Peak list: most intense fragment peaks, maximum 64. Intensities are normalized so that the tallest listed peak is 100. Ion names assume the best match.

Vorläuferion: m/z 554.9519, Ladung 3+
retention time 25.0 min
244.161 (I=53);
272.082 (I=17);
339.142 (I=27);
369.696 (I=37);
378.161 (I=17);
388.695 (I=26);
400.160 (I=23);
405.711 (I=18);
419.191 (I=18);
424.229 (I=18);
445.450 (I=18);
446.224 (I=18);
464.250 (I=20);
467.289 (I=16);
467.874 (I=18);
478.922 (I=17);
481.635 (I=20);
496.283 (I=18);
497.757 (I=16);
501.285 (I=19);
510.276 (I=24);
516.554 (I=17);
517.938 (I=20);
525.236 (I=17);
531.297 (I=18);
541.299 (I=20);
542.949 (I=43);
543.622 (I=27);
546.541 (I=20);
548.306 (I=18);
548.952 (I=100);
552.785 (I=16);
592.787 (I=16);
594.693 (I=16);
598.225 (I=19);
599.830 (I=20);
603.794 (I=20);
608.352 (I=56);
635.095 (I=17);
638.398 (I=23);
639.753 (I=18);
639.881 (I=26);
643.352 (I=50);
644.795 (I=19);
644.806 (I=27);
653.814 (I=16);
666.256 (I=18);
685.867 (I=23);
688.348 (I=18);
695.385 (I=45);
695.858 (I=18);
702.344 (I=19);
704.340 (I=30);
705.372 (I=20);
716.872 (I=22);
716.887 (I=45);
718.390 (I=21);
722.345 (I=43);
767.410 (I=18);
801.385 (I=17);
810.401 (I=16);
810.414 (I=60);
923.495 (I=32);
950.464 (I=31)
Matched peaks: 244.161 is y2; 339.142 is internal SGGH; 378.161 is b3; 405.711 is y8^2; 464.250 is internal TFSK; 510.276 is internal FSKF; 548.952 is parent-H2O^3; 599.830 is y11^2; 608.352 is y6; 643.352 is y12^2; 644.806 is b12-H2O^2; 653.814 is b12^2; 695.385 is y7; 716.887 is y13^2; 722.345 is b6-H2O; 767.410 is y14^2; 810.414 is y8; 923.495 is y9; 950.464 is b8-H2O
Leading candidate: ETFSKFLDSGGHLPK
Confidence: 0.99
Competing matches: none
Modified residues: none
Chemical formula: C76H115N19O23
Intensity explained: 43%
Cleavages seen: 10 of 14
Protein match: Protein disulfide-isomerase A2 (Pdia2, D3Z6P0)
Residues: 488-502
Neutral mass: 1661.834 Da
Residues whose order the peaks leave open: K5-F6, G10-H12, P14-K15

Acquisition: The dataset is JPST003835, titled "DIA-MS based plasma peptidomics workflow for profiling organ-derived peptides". Derived from Mus musculus. Sample details: material: pancreas; extract: endogenous peptide extract. These peptides were analyzed without prior protease digestion. Acquired on timsTOF HT.